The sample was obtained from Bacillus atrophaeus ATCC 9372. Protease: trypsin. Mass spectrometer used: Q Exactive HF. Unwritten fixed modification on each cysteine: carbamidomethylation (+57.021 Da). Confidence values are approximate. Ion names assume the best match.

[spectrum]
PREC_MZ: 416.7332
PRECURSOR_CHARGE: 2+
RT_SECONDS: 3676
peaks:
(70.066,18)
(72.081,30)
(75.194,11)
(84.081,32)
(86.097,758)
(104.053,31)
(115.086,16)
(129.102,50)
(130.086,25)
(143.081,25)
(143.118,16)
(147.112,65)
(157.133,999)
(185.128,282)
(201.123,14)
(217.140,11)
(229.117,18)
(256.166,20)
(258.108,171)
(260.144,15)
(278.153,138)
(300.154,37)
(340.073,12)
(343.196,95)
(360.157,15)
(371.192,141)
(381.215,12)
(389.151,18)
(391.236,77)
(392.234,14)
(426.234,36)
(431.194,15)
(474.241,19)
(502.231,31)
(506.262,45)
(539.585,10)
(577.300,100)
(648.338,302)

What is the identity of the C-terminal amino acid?
K, lysine.

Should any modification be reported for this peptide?
No modifications to list.

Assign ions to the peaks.
147.112 = y1, 278.153 = y2, 391.236 = y3, 506.262 = y4, 577.300 = y5, 648.338 = y6, 381.215 = y7++, 185.128 = b2, 256.166 = b3, 129.102 = y1-H2O, 130.086 = y1-NH3, 260.144 = y2-H2O, 157.133 = a2, 115.086 = int(AA-CO), 143.081 = int(AA), 201.123 = int(DL-CO), 229.117 = int(DL), 258.108 = int(AAD), 300.154 = int(ADL), 360.157 = int(DLM), 371.192 = int(LAAD), 431.194 = int(ADLM), 84.081 = imm K-NH3, 86.097 = imm L/I, 104.053 = imm M

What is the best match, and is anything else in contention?
ALAADLMK
How sure: high
Runners-up: none